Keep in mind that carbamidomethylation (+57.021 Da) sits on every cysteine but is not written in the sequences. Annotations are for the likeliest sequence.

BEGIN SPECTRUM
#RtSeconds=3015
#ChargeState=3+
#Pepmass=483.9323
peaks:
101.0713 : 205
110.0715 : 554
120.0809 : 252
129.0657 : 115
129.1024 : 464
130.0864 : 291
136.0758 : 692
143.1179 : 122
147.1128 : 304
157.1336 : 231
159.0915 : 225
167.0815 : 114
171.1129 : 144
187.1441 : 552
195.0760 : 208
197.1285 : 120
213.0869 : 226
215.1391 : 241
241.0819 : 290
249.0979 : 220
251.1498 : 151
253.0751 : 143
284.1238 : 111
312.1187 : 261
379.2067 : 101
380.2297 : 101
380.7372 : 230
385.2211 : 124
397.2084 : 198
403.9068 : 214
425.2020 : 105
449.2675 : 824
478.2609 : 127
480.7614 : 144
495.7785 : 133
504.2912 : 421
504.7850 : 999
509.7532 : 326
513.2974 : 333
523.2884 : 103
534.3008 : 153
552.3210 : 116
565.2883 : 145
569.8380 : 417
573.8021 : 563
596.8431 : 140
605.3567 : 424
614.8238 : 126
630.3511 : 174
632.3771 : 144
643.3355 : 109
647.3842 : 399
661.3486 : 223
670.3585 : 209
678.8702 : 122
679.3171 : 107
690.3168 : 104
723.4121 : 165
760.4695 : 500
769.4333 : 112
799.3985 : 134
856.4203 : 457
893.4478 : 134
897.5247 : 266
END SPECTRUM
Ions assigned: y1 +K (147.1128) | y5 (534.3008) | y6 +I (647.3842) | y7 +L (760.4695) | y7 2+ (380.7372) | y8 +H (897.5247) | y8 2+ (449.2675) | y9 2+ +Q (513.2974) | y10 2+ +L (569.8380) | y10 3+ (380.2297) | y11 2+ +A (605.3567) | y11 3+ (403.9068) | b2 +(pyro)-QE (241.0819) | b3 +A (312.1187) | b4 +L (425.2020) | b6 +QH (690.3168) | y1-H2O (129.1024) | y1-NH3 (130.0864) | y6-NH3 (630.3511) | y9-H2O 2+ (504.2912) | y9-NH3 2+ (504.7850) | y11-NH3 2+ (596.8431) | b11-H2O 2+ (614.8238) | b12-H2O 2+ (643.3355) | a2 (213.0869) | a3 (284.1238) | a4 (397.2084) | prec-NH3 3+ (478.2609) | internal HL (251.1498) | internal LQH (379.2067) | Imm-Q (101.0713) | Imm-H (110.0715)
Possible peptides:
  (pyro)-QEALQHLIRSSGK [very strong]
Mass error: +1.0 ppm; Matched intensity: 58%; From protein: Chromodomain-helicase-DNA-binding protein 1 (CHD1, O14646); Protein's organism: Homo sapiens; Measured neutral mass: 1448.775 Da; Order not fixed by the main ion series: Q1-E2, R9-G12

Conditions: The sample under study is from Homo sapiens. enzyme=trypsin. Fragmentation used: HCD.